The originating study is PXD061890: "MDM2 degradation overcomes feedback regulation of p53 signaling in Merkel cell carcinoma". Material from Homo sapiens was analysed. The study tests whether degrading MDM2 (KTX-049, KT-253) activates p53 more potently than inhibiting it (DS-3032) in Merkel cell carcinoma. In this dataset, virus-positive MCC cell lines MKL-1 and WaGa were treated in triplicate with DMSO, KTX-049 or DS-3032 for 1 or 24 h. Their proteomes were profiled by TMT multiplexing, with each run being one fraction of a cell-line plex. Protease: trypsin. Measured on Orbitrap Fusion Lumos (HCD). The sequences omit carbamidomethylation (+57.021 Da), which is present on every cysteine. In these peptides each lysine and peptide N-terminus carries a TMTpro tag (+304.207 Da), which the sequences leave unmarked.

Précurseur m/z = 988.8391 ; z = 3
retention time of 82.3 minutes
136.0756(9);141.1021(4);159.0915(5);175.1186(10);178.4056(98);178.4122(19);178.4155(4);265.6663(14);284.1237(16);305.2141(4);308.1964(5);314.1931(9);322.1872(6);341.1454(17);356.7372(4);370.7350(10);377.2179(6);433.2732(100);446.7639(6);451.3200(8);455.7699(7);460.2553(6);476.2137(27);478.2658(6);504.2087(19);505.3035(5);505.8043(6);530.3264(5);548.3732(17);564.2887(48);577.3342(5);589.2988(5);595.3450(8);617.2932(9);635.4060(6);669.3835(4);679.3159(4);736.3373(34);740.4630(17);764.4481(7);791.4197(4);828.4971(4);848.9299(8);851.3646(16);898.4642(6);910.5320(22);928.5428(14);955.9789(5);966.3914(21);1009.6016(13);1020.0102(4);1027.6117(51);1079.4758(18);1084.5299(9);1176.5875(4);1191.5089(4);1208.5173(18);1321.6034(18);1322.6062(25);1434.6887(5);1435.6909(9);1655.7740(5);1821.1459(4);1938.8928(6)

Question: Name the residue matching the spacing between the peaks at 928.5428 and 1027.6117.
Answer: The spacing of 99.0689 matches valine (V), whose residue mass is 99.0684.

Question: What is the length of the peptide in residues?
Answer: Its length is 25 residues.

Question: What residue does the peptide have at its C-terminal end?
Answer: Arginine, written R.

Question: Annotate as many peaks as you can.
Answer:
- 175.1186: y1
- 322.1872: y2
- 564.2887: y5
- 679.3159: y6
- 736.3373: y7
- 851.3646: y8
- 966.3914: y9
- 1079.4758: y10
- 1208.5173: y11
- 1321.6034: y12
- 1434.6887: y13
- 433.2732: b1
- 530.3264: b2
- 740.4630: b4
- 928.5428: b6
- 1027.6117: b7
- 910.5320: b6-H2O
- 1009.6016: b7-H2O
- 284.1237: int(PAD)
- 308.1964: int(PPL)
- 341.1454: int(PADG)
- 504.2087: int(PADGY)
- 595.3450: int(PPLSTV)
- 617.2932: int(PADGYI)
- 136.0756: imm(Y)
- 305.2141: intact tag
- 1322.6062: y12+i

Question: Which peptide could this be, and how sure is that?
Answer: QPPLSTVPADGYILELDDGN[Deamidated]GGQFR
Estimated confidence: almost certain, 99%